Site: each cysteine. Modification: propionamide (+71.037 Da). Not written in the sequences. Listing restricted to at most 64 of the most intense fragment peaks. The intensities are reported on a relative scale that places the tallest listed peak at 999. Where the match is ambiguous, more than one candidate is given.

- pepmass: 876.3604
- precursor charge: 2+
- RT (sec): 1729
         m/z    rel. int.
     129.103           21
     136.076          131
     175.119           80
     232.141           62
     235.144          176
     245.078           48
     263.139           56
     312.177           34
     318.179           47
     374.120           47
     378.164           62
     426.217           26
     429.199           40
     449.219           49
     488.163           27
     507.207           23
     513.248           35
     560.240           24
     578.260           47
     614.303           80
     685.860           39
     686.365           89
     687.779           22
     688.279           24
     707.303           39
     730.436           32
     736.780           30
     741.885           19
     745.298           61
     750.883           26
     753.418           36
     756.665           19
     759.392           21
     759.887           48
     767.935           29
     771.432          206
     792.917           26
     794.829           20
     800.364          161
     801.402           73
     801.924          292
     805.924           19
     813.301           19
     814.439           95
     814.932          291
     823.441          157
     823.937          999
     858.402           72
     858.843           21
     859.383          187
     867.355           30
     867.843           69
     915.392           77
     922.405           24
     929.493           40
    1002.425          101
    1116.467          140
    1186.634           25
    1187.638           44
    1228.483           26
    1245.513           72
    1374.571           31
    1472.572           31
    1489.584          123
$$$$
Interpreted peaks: 136.076 Imm-Y | 175.119 y1 | 235.144 a2 | 263.139 b2 | 312.177 y2 | 374.120 DEE internal | 378.164 b3 | 426.217 y3 | 488.163 DEEN internal | 507.207 b4 | 513.248 y4 | 614.303 y5 | 687.779 y12 2+ | 688.279 y12 2+ isotope | 736.780 y13-NH3 2+ | 745.298 y13 2+ | 794.829 y14 2+ | 800.364 y7 | 867.355 precursor-H2O 2+ | 867.843 precursor-NH3 2+ | 915.392 y8 | 1002.425 y9 | 1116.467 y10 | 1228.483 y11-NH3 | 1245.513 y11 | 1374.571 y12 | 1472.572 y13-NH3 | 1489.584 y13
First choice: YVDEENSDGETSNHR
Confidence: 0.99
Other contenders: none
Precursor mass error: +1.8 ppm | Explained intensity: 35% | Backbone bonds with an ion: 13 of 14 | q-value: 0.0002

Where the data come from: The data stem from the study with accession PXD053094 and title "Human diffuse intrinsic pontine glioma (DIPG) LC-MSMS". Sample species: Homo sapiens. Cleavage enzyme: trypsin. MS/MS on Q Exactive HF, fragmentation by HCD.